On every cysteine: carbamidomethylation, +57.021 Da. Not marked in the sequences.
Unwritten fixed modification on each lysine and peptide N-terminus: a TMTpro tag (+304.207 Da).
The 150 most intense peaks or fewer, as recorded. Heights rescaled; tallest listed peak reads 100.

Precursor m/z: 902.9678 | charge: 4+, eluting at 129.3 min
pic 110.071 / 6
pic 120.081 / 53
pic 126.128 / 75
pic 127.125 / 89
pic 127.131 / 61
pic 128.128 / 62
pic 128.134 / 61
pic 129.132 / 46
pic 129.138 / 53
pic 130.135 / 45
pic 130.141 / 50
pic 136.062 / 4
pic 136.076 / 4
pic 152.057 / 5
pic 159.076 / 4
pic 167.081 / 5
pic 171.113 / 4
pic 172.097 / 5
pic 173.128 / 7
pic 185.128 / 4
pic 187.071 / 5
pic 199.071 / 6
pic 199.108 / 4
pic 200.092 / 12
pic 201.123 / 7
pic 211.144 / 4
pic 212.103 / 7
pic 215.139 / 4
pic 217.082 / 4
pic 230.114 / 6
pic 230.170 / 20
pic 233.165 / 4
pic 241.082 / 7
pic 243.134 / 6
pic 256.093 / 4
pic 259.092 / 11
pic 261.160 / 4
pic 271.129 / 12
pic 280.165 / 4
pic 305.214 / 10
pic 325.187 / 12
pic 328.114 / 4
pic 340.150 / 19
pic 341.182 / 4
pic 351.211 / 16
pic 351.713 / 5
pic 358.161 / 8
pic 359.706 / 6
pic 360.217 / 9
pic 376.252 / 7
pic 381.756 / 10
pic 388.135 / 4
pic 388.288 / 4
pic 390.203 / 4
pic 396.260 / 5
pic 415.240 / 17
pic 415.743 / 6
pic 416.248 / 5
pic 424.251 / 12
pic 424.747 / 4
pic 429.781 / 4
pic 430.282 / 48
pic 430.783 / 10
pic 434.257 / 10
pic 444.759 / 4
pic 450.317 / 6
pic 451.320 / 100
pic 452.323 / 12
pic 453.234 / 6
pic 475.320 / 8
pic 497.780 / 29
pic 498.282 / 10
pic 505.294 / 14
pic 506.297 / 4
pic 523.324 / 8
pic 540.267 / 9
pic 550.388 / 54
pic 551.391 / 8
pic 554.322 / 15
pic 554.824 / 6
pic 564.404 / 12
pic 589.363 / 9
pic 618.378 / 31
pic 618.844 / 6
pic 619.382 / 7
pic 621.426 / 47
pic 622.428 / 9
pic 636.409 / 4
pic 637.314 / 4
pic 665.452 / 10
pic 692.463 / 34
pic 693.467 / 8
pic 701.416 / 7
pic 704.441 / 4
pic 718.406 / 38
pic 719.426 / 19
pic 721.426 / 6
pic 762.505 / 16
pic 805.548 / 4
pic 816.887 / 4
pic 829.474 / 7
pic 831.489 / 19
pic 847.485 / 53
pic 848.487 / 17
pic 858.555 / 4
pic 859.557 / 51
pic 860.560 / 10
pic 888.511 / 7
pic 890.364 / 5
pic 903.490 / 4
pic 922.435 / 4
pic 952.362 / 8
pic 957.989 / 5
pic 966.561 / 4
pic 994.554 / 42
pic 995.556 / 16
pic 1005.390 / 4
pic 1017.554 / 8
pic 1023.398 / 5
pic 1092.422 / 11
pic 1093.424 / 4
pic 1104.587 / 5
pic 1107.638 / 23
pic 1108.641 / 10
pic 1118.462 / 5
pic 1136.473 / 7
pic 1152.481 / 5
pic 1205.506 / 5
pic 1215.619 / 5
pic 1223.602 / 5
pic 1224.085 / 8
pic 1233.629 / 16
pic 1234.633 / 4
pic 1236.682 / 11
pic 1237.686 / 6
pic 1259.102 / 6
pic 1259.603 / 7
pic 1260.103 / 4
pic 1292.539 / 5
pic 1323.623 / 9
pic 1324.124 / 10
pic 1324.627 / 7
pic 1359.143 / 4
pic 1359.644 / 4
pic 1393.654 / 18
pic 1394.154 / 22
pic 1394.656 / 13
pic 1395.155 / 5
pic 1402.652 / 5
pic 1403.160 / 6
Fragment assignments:
ion	m/z
y1 +K	451.32
y2 +V	550.39
y3 +A	621.43
y4 +A	692.46
y5 +L	805.55
y15 2+	957.99
b1 +E	434.26
b2 +A	505.29
b3 +L	618.38
b4 +T	719.43
b5 +Q	847.49
b6 +F	994.55
b7 +I	1107.64
b8 +E	1236.68
b19 2+	1259.10
b20 2+ +E	1323.62
b21 2+ +A	1359.14
b22 2+ +S	1402.65
b4-H2O	701.42
b5-H2O	829.47
b22-H2O 2+	1393.65
a6	966.56
AS internal	159.08
AV internal	171.11
SL-CO internal	173.13
AL internal	185.13
DA internal	187.07
ES-H2O internal	199.07
SL internal	201.12
TQ-H2O internal	212.10
LT internal	215.14
ES internal	217.08
TQ internal	230.11
FI-CO internal	233.17
EE-H2O internal	241.08
IE internal	243.13
EE internal	259.09
FI internal	261.16
EEE internal	388.14
FIE internal	390.20
Imm-F	120.08
Imm-Y	136.08
cleaved tag	305.21
tag reporter	126.13
tag reporter	127.13
tag reporter	127.13
tag reporter	128.13
tag reporter	128.13
tag reporter	129.13
tag reporter	129.14
tag reporter	130.14
tag reporter	130.14
y1 isotope	452.32
b2 isotope	506.30
y2 isotope	551.39
b3 isotope	619.38
y3 isotope	622.43
y4 isotope	693.47
b5 isotope	848.49
b6 isotope	995.56
b7 isotope	1108.64
b8 isotope	1237.69
b19 2+ isotope	1259.60
b19 2+ 2nd isotope	1260.10
b20 2+ isotope	1324.12
b20 2+ 2nd isotope	1324.63
b21 2+ isotope	1359.64
b22-H2O 2+ isotope	1394.15
b22-H2O 2+ 2nd isotope	1394.66
b22-H2O 2+ 3rd isotope	1395.16
b22 2+ isotope	1403.16
Peptide: EALTQFIEEESLSDYDRDAEASLAAVK
Posterior probability: 99%
Chemical formula: C145[13C]14H252N34[15N]4O56 | Share of listed intensity explained: 66% | Bond coverage: 17 of 26 | Source protein: Ferry endosomal RAB5 effector complex subunit 3 (FERRY3, Q9NQ89) | Position in protein: 63-89 | Organism: Homo sapiens | Observed mass: 3607.842 Da | Residues the ladder does not order: E9-L12, S13-A19
Another precursor seems to contribute: AVNEIGESEPSLPLNVVIQDDEVPPTIK (4+), giving b2 475.32, y2 564.40, b3 589.36, y3 665.45, b4 718.41, y4 762.51, b5 831.49, y5 859.56, b6 888.51, b7 1017.55, b8 1104.59, b9 1233.63

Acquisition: The sample derives from Homo sapiens. The peptides come from proteins digested with trypsin. The fragmentation method was HCD, and the measurements were made on Orbitrap Exploris 480.